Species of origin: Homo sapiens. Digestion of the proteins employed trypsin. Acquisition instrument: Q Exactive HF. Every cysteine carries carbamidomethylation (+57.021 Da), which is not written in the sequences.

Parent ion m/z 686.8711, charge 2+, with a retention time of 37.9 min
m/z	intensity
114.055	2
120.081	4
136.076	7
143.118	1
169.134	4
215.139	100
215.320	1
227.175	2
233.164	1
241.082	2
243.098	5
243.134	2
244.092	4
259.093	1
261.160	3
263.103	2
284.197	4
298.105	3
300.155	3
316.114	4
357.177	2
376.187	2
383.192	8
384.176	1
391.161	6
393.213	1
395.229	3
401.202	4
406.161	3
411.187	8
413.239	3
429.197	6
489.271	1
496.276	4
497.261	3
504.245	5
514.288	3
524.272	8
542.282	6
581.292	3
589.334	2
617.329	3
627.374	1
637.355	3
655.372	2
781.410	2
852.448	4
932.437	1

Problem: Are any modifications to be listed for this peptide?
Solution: None to report.

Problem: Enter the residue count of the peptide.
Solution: The peptide is 12 residues long.

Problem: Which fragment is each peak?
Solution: 215.14 [y2 +PV], 259.09 [b2 +EE], 316.11 [b3 +G], 429.20 [b4 +L], 542.28 [b5 +I], 655.37 [b6 +L], 241.08 [b2-H2O], 298.11 [b3-H2O], 411.19 [b4-H2O], 524.27 [b5-H2O], 637.36 [b6-H2O], 401.20 [a4], 514.29 [a5], 627.37 [a6], 227.18 [internal LI], 233.16 [internal LF-CO], 244.09 [internal DQ], 261.16 [internal LF], 263.10 [internal FD], 284.20 [internal GLI], 300.16 [internal EGL], 357.18 [internal DQI], 376.19 [internal LFD], 391.16 [internal FDQ], 413.24 [internal EGLI], 489.27 [internal ILFD], 504.25 [internal LFDQ], 120.08 [F immonium]

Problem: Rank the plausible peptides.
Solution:
1) EEGLILFDQIPV	firm, 99%

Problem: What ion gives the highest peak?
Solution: The identity of the m/z 215.139 peak is y2: the last 2 residues (PV), charge 1+.

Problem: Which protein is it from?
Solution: Mucin-5B (MUC5B, Q9HC84), residues 5156 to 5167.